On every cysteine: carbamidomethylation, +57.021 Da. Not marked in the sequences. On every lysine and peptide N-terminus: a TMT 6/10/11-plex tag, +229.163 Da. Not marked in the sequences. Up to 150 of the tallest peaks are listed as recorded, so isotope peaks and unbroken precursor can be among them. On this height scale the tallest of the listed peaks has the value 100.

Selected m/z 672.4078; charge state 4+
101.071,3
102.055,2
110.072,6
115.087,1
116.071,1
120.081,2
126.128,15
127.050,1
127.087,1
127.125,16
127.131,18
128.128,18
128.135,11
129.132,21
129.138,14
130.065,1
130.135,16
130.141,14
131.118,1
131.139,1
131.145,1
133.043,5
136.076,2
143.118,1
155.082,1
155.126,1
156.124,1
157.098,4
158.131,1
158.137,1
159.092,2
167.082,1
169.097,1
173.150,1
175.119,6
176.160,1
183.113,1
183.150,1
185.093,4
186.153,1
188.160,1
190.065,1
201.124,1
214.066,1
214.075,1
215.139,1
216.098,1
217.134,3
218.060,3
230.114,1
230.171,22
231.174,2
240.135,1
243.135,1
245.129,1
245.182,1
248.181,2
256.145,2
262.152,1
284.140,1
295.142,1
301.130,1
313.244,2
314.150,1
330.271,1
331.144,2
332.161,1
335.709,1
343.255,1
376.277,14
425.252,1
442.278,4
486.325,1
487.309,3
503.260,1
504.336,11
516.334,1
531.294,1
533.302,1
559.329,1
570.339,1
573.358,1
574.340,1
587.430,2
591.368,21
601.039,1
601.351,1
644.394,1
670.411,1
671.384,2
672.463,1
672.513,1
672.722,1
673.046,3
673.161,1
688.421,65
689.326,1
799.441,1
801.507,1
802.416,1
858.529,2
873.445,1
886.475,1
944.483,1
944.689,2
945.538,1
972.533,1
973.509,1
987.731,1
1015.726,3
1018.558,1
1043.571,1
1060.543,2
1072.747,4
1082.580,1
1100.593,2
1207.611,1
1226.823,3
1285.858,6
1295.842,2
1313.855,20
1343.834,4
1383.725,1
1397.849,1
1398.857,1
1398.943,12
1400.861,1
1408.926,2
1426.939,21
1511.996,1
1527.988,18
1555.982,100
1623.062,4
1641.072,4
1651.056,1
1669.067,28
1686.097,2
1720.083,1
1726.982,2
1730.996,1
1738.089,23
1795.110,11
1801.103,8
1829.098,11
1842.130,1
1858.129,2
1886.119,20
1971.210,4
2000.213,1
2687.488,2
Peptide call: KKAGPGSLELCGLPSQK [firm]
Mods: only the fixed ones
Formula: C108[13C]16H212N26[15N]4O32S
Precursor mass error: -0.1 ppm
Intensity explained: 80%
Bonds covered: 15 of 16
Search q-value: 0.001
Source protein: Ribosomal RNA processing protein 1 homolog B (RRP1B, Q14684)
Position in protein: 573-589
Taxon: Homo sapiens
Measured neutral mass: 2685.602 Da
Residues the ladder does not order: P5-G6
Interpreted peaks: 376.28 is y1 +K, 504.34 is y2 +Q, 591.37 is y3 +S, 688.42 is y4 +P, 801.51 is y5 +L, 858.53 is y6 +G, 1018.56 is y7 +C, 587.43 is b1 +K, 944.69 is b2 +K, 1015.73 is b3 +A, 1072.75 is b4 +G, 1226.82 is b6 +PG, 1313.86 is b7 +S, 1426.94 is b8 +L, 1555.98 is b9 +E, 1669.07 is b10 +L, 1829.10 is b11 +C, 1886.12 is b12 +G, 486.33 is y2-18, 487.31 is y2-17, 573.36 is y3-18, 574.34 is y3-17, 670.41 is y4-18, 335.71 is y4-18^2, 1295.84 is b7-18, 1408.93 is b8-18, 1651.06 is b10-18, 987.73 is a3, 1285.86 is a7, 1398.94 is a8, 1527.99 is a9, 1641.07 is a10, 1801.10 is a11, 1858.13 is a12, 127.09 is int. GP-28, 155.08 is int. GP, 157.10 is int. PS-28, 167.08 is int. PS-18, 183.11 is int. SL-18, 185.09 is int. PS, 190.07 is int. CG-28, 201.12 is int. SL, 215.14 is int. LE-28, 216.10 is int. SQ, 218.06 is int. CG, 243.14 is int. LE, 331.14 is int. LCG, 101.07 is imm(Q), 102.06 is imm(E), 133.04 is imm(C(cam)), 230.17 is intact tag, 126.13 is reporter, 127.13 is reporter, 127.13 is reporter, 128.13 is reporter, 128.14 is reporter, 129.13 is reporter, 129.14 is reporter, 130.14 is reporter, 130.14 is reporter, 131.14 is reporter, 131.15 is reporter, 231.17 is intact tag+i

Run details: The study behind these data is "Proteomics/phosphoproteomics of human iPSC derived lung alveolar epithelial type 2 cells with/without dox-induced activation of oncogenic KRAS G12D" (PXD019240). Organism: Homo sapiens. Sample details: strain: iPSC line with NKX2-1 GFP and SFTPC tdTomato reporters; material: iPSC-derived alveolar epithelial type 2 cells; genotype: doxycycline-inducible KRAS G12D in AAVS1; extract: whole proteome; tmt mix: doxycycline vs vehicle. The protein sample was treated with trypsin for digestion. The instrument was Q Exactive HF-X. Where isotope peaks gave a fragment's charge, it was converted to its singly charged m/z.